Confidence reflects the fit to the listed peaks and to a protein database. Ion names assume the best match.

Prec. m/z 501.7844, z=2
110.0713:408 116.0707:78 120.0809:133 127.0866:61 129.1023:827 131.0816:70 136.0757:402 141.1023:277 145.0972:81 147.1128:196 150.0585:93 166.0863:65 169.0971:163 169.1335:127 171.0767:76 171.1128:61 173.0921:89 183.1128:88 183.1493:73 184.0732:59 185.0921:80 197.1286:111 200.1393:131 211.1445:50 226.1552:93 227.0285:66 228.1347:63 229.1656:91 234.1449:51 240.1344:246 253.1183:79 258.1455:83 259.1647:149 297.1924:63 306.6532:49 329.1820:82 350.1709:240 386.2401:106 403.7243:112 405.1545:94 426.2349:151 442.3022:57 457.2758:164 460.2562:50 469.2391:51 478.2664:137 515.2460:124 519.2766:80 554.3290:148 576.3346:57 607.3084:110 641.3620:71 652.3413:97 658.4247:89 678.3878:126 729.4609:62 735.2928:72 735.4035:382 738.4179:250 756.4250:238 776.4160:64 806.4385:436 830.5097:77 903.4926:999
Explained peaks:
903.4926: y8
806.4385: y7
735.4035: y6
350.1709: y3
457.2758: int AKEK
426.2349: int PAKE
554.3290: int PAKEK
478.2664: y4
120.0809: F immonium
169.1335: a2
403.7243: y7++
197.1286: b2
607.3084: y5
386.2401: int KEK
329.1820: int AKE
253.1183: y2
166.0863: y1
297.1924: int PAK
460.2562: y4-H2O
Match: VPAKEKPSF
Posterior probability: 99%
Theoretical neutral mass: 1001.5546 Da
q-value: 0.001
From protein: Smad nuclear-interacting protein 1 (SNIP1, Q8TAD8)
Protein positions: 218-226
Organism: Homo sapiens

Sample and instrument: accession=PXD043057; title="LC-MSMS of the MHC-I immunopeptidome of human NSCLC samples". Species: Homo sapiens. Recorded for this sample: material: lung tumor tissue; clinical group: non-small cell lung carcinoma; extract: MHC class I immunoprecipitation (W6/32), eluted peptides. The peptides under study were measured in the absence of a protease digestion step. Note that the instrument was orbitrap.